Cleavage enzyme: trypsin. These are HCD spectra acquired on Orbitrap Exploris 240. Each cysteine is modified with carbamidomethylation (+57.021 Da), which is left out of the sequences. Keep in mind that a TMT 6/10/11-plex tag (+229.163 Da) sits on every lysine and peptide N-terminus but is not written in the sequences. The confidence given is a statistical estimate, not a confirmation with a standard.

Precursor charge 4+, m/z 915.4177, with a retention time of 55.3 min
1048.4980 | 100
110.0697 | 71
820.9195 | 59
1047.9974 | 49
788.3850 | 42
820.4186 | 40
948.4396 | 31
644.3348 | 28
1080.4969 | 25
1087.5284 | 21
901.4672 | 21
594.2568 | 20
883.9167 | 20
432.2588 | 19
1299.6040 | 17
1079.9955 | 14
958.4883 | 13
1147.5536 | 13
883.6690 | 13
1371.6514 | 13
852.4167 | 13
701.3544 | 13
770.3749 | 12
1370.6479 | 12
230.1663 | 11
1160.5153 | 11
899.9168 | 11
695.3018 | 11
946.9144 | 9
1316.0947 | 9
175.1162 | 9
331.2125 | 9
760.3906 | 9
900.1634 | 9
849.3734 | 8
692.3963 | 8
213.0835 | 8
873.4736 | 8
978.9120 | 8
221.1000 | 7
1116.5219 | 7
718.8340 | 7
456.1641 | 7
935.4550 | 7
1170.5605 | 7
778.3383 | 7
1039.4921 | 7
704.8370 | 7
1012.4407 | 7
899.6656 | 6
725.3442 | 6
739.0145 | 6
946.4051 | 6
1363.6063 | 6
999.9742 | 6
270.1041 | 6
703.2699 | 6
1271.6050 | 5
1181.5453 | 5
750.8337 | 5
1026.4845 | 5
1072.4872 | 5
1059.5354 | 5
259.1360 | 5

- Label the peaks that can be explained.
  175.12 = y1, 594.26 = y5, 695.30 = y6, 1012.44 = y9, 852.42 = y15++, 1080.00 = y19++, 331.21 = b1, 432.26 = b2, 644.33 = b4, 701.35 = b5, 788.39 = b6, 901.47 = b7, 958.49 = b8, 1087.53 = b9, 1363.61 = b11, 750.83 = b12++, 259.14 = y2-NH3, 778.34 = y7-CH4SO, 849.37 = y8-CH4SO, 948.44 = y9-CH4SO, 1160.52 = y11-CH4SO, 1370.65 = y13-CH4SO, 820.42 = y15-CH4SO++, 1048.00 = y19-CH4SO++, 770.37 = b6-H2O, 1170.56 = b10-CH4SO, 1299.60 = b11-CH4SO, 760.39 = a6, 873.47 = a7, 1059.54 = a9, 270.10 = int. PDG, 456.16 = int. PEND, 725.34 = int. PENDLR, 110.07 = imm H, 230.17 = tag ion, 820.92 = y15-CH4SO++ 13C, 1048.50 = y19-CH4SO++ 13C, 1080.50 = y19++ 13C, 1371.65 = y13-CH4SO 13C

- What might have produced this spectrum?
  * TTPDGSIGEM[Oxidation]EHPENDLRPLPDVAM[Oxidation]TGTCTR	secure

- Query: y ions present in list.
  y1, y5, y6, y9, y15 and y19.

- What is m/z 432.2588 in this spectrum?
  m/z 432.2588 is due to b2, that is, the first 2 residues (TT), charge 1+.

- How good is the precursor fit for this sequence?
  -13.5 ppm, based on a calculated m/z of 915.4301.

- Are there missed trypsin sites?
  The peptide contains none.